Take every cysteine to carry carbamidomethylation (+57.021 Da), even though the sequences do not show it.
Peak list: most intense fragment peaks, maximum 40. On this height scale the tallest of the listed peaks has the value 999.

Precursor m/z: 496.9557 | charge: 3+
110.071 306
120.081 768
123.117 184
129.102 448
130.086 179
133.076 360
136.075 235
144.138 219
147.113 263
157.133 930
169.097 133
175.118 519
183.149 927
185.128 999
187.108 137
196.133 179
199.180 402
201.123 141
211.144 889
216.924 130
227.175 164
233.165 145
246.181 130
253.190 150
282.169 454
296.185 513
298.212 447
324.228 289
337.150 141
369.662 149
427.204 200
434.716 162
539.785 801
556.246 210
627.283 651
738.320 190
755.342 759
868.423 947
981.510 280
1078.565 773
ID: IALLPLLQAEHDR, probability 0.99
Molecular formula: C67H113N19O19
Calculated mass: 1487.8460 Da
Precursor mass error: -0.5 ppm
Matched intensity: 69%
Cleavages seen: 10 of 12
Order not fixed by the main ion series: I1-A2, H11-D12
Ions assigned: 175.118 y1+; 427.204 y3+; 556.246 y4+; 627.283 y5+; 755.342 y6+; 868.423 y7+; 434.716 y7++; 981.510 y8+; 1078.565 y9+; 539.785 y9++; 185.128 b2+; 298.212 b3+; 738.320 y6-NH3+; 369.662 y6-NH3++; 157.133 a2+; 183.149 int(LP-CO); 199.180 int(LL-CO); 211.144 int(LP); 227.175 int(LL); 324.228 int(LLP); 110.071 imm H

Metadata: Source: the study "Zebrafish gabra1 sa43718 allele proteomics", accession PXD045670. organism=Danio rerio. Sample details: material: whole brain homogenate. Protease for the digest: trypsin. MS instrument: Q Exactive.